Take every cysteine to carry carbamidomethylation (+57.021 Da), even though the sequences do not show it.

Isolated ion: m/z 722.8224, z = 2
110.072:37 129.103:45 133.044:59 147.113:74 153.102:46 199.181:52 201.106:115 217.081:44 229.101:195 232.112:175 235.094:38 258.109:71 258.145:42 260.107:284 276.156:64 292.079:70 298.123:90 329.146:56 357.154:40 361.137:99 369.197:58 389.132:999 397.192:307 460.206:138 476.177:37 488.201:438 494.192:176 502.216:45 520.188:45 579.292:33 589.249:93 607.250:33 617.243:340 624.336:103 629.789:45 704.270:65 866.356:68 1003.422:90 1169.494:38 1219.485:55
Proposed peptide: ADAALHCVSEDEK
ID confidence: 99%
Molecular formula: C58H93N17O24S | Calculated monoisotopic mass: 1443.6300 Da | Precursor mass error: +0.2 ppm | Intensity explained: 18% | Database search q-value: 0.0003 | Order not shown by the fragments: A1-D2, C7-V8, S9-D11
Fragment matches: [(147.113, "y(1)"), (276.156, "y(2)"), (607.250, "y(5)"), (866.356, "y(7)"), (1003.422, "y(8)"), (502.216, "y(8)++"), (629.789, "y(11)++"), (258.109, "b(3)"), (329.146, "b(4)"), (579.292, "b(6)"), (1169.494, "b(11)"), (129.103, "y(1)-H2O"), (258.145, "y(2)-H2O"), (589.249, "y(5)-H2O"), (110.072, "immonium H"), (133.044, "immonium C(cam)")]

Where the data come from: The protein sample was treated with trypsin for digestion. Peptides were fragmented with HCD and the spectra were recorded on Q Exactive.